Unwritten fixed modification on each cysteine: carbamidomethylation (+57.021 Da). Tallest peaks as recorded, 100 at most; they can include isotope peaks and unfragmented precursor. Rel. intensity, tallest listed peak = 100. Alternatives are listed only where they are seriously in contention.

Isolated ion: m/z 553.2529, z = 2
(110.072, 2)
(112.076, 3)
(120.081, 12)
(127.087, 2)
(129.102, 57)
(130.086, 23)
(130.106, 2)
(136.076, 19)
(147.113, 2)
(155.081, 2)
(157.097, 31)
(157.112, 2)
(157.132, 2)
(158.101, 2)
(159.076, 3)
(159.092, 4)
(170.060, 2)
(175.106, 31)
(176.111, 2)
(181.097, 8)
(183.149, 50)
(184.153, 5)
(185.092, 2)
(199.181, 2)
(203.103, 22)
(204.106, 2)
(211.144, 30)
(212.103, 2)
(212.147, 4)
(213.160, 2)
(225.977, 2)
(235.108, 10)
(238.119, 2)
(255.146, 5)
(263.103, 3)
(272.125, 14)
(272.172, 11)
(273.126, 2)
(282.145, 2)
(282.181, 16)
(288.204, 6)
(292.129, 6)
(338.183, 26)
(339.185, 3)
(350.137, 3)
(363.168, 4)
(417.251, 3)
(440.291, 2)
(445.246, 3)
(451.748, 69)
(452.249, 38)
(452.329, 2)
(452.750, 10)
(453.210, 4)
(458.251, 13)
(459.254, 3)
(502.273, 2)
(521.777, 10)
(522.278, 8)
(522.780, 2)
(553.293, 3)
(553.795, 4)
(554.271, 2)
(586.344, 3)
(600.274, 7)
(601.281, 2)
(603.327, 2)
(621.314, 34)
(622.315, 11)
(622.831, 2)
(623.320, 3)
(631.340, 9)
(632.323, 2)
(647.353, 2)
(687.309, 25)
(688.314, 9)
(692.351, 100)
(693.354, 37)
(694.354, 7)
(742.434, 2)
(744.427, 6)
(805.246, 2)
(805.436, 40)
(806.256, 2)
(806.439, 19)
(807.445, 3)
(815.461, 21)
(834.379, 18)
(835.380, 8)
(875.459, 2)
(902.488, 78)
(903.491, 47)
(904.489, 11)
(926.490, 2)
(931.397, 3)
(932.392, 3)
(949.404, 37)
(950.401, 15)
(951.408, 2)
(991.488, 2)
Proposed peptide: GVDFSFDYR [very strong]
Mods: none
Elemental formula: C51H68N12O16
Monoisotopic mass: 1104.4876 Da
Precursor error: +3.3 ppm
Matched intensity: 25%
Bond coverage: 6 of 8
Termini: one end was not made by the enzyme
Assigned peaks:
imm F: 120.081
a2+: 129.102
a2+ M+1: 130.106
imm Y: 136.076
b2+: 157.097
b2+ M+1: 158.101
b3+: 272.125
b3+ M+1: 273.126
y4-NH3++: 292.129
y2+: 338.183
y2+ M+1: 339.185
int. DFS: 350.137
y3+: 453.210
y4+: 600.274
y4+ M+1: 601.281
y5+: 687.309
y5+ M+1: 688.314
y6+: 834.379
y6+ M+1: 835.380
y7+: 949.404
y7+ M+1: 950.401
y7+ M+2: 951.408

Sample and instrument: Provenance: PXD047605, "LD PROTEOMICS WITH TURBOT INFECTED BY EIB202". Source species: Scophthalmus maximus. The sample: material: liver lipid droplets; time: 48 hours post-injection; treatment: PBS injection (control). The protein sample was treated with trypsin for digestion. Fragment spectra were generated by HCD and measured on Q Exactive HF.